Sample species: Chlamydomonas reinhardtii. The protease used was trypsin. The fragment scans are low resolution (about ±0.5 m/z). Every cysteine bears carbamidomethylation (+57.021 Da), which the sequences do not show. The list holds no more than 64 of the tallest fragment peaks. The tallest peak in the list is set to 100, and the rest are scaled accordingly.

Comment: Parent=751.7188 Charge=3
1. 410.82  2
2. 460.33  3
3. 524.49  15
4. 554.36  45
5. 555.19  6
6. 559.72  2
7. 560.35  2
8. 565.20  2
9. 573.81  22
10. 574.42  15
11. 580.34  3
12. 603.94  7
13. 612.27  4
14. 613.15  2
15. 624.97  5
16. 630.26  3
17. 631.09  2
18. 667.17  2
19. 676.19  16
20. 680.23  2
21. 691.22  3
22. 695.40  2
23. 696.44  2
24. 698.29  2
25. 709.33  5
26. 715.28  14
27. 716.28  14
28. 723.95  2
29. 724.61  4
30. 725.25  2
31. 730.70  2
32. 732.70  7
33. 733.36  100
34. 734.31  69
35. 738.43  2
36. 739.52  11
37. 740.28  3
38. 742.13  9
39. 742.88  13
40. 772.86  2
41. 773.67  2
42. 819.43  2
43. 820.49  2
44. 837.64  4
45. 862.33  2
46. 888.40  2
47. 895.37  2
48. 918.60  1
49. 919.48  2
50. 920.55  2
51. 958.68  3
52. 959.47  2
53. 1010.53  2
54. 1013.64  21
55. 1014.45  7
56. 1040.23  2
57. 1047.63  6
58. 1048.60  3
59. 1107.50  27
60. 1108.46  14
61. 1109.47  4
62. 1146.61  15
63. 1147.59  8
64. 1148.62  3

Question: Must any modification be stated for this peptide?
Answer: No modifications to list.

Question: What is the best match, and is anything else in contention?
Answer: GAVPNRPILEVPDWENQYR, 99%

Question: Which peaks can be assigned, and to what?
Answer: 554.36 y8++; 1107.50 y8+; 573.81 b11++; 1013.64 y16++; 676.19 y16+++; 1146.61 b11+; 524.49 b10++; 716.28 y11-H2O++ or y11-NH3++; 1108.46 y8+ 13C; 1147.59 b11+ 13C; 603.94 y9++; 1047.63 b10+; 709.33 y5+; 837.64 b15++; 1048.60 b10+ 13C; 958.68 b17++; 580.34 y4+; 895.37 y6+; 1040.23 b18++; 918.60 b9+

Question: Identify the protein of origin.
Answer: ribose-phosphate diphosphokinase (CHLRE_08g378850v5, A0A2K3DHX3), residues 68 to 86.

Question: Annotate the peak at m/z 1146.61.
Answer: The ion b11+ accounts for m/z 1146.61: the first 11 residues (GAVPNRPILEV), charge 1+.

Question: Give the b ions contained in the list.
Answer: b9, b10, b11, b15, b17 and b18.

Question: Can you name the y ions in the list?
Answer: y4, y5, y6, y8, y9 and y16.